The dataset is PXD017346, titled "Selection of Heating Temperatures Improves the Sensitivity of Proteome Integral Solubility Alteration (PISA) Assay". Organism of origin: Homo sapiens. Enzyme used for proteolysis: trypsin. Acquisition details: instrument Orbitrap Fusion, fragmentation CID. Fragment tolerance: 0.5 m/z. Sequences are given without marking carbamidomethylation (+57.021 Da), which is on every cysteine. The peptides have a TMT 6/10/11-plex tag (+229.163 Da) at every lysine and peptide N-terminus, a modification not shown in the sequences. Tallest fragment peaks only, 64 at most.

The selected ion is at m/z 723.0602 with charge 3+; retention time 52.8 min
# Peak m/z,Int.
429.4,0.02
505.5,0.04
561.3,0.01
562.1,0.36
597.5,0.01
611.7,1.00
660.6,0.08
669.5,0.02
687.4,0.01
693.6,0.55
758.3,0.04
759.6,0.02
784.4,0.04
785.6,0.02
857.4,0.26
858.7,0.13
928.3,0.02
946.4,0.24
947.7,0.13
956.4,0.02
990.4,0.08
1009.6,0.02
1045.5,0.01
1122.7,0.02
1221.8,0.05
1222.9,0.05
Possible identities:
#1 NVLLDPQLVPGGGASEMAVA | 0.90
Theoretical neutral mass: 2166.1557 Da
Mass error: +1.4 ppm
Matched intensity: 60%
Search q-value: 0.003
Species: Homo sapiens
Cleavage: one end was not made by the enzyme
Residues whose order the peaks leave open: N1-L4, P6-Q7, P10-A18, V19-A20
Explained peaks:
* 505.5 = b7^2
* 562.1 = b8^2
* 611.7 = b9^2
* 669.5 = b4
* 784.4 = b5
* 785.6 = b5 isotope
* 946.4 = y11
* 990.4 = b18^2
* 1009.6 = b7
* 1045.5 = y12
* 1122.7 = b8
* 1221.8 = b9
* 1222.9 = b9 isotope